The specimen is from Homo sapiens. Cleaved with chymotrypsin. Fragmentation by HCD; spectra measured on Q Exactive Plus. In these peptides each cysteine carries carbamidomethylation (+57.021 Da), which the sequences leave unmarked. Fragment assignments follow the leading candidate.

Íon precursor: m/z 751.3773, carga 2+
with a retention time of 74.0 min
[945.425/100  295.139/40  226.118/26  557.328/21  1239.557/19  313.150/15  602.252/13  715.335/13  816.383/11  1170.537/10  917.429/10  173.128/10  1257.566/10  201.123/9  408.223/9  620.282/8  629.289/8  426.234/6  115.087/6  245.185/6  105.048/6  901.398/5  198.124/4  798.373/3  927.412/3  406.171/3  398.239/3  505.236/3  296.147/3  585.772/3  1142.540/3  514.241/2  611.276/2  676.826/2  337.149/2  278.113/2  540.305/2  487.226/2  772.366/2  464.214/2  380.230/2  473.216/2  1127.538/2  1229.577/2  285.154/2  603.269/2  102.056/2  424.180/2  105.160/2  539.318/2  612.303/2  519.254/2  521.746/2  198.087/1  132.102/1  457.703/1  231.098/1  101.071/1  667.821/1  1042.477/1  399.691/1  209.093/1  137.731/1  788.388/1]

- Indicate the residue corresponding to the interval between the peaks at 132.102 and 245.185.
  The peaks are 113.083 apart, matching leucine or isoleucine (L/I) with residue mass 113.084.

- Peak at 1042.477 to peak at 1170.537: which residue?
  Gap of 128.060 observed, consistent with residue mass 128.059 for glutamine (Q).

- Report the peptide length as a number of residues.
  13 residues in total.

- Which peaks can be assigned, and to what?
  132.10 y1 +L | 245.19 y2 +I | 557.33 y5 +PQS | 487.23 b4 | 602.25 b5 +D | 715.34 b6 +I | 816.38 b7 +T | 945.43 b8 +E | 473.22 b8(2+) | 1042.48 b9 +P | 521.75 b9(2+) | 1170.54 b10 +Q | 585.77 b10(2+) | 1257.57 b11 +S | 629.29 b11(2+) | 539.32 y5-H2O | 540.31 y5-NH3 | 1127.54 y10-NH3 | 798.37 b7-H2O | 399.69 b7-H2O(2+) | 927.41 b8-H2O | 464.21 b8-H2O(2+) | 1239.56 b11-H2O | 620.28 b11-H2O(2+) | 676.83 b12-H2O(2+) | 788.39 a7 | 917.43 a8 | 1142.54 a10 | 1229.58 a11 | 173.13 SI-CO internal | 198.12 PQ-CO internal | 201.12 SI internal | 226.12 PQ internal | 231.10 TE internal | 295.14 PQS-H2O internal | 313.15 PQS internal | 426.23 PQSI internal | 101.07 imm(Q) | 102.06 imm(E)

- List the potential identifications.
  1) SRNEDITEPQSIL [0.99]

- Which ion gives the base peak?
  m/z 945.425 is due to b8, that is, the first 8 residues (SRNEDITE), charge 1+.